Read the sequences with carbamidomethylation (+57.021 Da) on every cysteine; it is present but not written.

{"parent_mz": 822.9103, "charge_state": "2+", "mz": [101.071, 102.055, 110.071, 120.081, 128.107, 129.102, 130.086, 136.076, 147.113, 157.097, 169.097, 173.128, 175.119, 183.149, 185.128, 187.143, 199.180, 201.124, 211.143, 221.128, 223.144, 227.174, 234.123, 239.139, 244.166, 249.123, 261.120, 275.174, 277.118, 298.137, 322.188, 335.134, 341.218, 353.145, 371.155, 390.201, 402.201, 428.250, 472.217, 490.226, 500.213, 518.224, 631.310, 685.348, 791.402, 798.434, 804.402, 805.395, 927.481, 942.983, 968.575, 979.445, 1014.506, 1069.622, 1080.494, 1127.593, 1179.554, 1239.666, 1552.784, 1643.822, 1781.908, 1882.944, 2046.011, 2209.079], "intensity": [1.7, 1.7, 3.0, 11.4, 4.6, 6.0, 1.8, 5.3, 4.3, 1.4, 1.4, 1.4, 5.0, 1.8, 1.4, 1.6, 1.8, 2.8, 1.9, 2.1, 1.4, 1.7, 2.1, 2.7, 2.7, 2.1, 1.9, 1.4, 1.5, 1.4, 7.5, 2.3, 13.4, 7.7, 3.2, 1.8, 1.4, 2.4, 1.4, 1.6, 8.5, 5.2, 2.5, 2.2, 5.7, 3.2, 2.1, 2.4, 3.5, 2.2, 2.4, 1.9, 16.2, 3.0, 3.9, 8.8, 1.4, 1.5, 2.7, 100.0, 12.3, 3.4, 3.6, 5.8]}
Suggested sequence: [Gln->pyro-Glu]-QGTTFLSELEQSPPK (very high, 99%)
Mods: cyclisation to pyroglutamate on the N-terminus
Chemical formula: C73H113N17O26
Calculated mass: 1643.8043 Da
Precursor mass error: +1.1 ppm
Explained intensity: 33%
Bonds covered: 10 of 14
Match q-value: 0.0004
Fragment assignments: {"immonium Q": 101.071, "immonium E": 102.055, "immonium F": 120.081, "y1-H2O": 129.102, "y1-NH3": 130.086, "y1": 147.113, "y2": 244.166, "y3": 341.218, "b4-H2O": 353.145, "b4": 371.155, "y4": 428.250, "a5": 490.226, "b5-H2O": 500.213, "b5": 518.224, "b6": 631.310, "y6": 685.348, "y7": 798.434, "y8": 927.481, "y9": 1014.506, "y10": 1127.593}

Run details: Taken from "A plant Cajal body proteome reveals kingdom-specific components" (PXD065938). The sample is from Nicotiana benthamiana. Recorded for this sample: material: leaf nuclear fractions and isolated Cajal bodies; extract: fluorescence-activated sorted nuclei and particles, crosslink reversed; method: label-free, Orbitrap Exploris 480, top20 HCD; pooled peak list. Digest: trypsin. Processing: isotope clusters collapsed and converted to charge 1; other peaks left as measured.